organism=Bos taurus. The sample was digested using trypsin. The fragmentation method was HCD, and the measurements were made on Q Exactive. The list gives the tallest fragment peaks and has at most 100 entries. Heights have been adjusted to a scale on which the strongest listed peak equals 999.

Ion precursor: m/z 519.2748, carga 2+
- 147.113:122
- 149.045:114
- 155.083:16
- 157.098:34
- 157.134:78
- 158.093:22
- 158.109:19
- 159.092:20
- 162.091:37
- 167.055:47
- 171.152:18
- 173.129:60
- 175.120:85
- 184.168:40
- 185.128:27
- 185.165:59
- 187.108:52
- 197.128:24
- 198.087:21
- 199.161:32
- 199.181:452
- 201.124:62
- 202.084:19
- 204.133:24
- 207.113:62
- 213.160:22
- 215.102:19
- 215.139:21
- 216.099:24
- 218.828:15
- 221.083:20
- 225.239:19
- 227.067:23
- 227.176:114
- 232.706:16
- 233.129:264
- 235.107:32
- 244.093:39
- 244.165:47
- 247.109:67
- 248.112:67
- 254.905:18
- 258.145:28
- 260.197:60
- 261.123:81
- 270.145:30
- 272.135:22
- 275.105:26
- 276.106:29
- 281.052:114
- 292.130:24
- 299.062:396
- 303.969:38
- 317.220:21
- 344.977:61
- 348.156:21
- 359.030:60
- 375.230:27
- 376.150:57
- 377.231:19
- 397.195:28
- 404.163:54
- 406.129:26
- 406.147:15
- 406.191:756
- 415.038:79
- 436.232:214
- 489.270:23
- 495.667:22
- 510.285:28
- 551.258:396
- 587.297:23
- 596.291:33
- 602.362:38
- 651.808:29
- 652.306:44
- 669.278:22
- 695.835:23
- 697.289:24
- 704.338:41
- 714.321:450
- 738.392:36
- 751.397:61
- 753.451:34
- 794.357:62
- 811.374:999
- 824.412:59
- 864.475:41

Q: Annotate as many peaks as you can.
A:
158.093  y1-NH3
175.120  y1
199.181  a2
227.176  b2
233.129  int(PY-CO)
261.123  int(PY)
272.135  y2-NH3
376.150  int(PYD)
406.191  y6^2
436.232  y3
551.258  y4
697.289  y5-NH3
714.321  y5
811.374  y6

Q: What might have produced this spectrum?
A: IIPYDFNR
Assignment confidence: 99%

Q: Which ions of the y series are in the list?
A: y1, y3, y4, y5 and y6.

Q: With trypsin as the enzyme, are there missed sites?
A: There are none.

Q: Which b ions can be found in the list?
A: b2.